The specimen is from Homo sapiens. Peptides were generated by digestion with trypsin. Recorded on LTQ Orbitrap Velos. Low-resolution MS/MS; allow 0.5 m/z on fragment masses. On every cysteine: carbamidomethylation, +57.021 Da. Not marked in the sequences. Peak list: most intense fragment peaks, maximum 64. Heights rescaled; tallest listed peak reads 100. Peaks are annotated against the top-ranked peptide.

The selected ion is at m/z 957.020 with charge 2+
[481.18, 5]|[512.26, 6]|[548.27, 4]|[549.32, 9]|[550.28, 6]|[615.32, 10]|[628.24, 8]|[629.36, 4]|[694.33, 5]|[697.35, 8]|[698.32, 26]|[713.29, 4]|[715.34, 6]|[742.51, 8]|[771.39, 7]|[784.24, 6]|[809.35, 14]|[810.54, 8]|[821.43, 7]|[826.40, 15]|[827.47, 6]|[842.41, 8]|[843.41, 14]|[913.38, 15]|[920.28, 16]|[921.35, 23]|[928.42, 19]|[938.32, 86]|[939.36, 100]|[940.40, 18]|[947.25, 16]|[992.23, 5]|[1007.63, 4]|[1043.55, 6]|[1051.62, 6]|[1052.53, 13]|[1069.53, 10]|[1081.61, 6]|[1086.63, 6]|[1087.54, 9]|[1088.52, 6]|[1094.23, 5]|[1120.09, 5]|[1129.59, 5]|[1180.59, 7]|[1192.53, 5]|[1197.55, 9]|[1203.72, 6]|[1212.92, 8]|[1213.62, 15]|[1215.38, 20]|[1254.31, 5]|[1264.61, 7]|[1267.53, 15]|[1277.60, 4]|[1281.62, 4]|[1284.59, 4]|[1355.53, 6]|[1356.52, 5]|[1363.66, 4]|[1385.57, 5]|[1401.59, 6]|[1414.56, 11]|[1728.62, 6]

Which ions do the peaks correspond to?
y_8 939.36
y_6 698.32
y_8-H2O 921.35
b_12 1215.38
y_17 2+ 928.42
y_8 13C 940.40
y_7 826.40
y_11 1267.53
y_7-NH3 809.35
b_9-H2O 843.41
y_9 1052.53
y_12 1414.56
b_11-H2O 1069.53
b_11 1087.54
b_12-H2O 1197.55
b_7-H2O 628.24
y_7-NH3 13C 810.54
y_15 2+ 821.43
y_10 1180.59
b_11 13C 1088.52
b_14 1401.59
y_7 13C 827.47
y_4 512.26
b_17 1728.62
b_8-H2O 715.34
b_6-H2O 481.18

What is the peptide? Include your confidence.
GTLGGLFSQILQGEDIVR(+10) [99%]

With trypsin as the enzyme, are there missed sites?
The peptide contains none.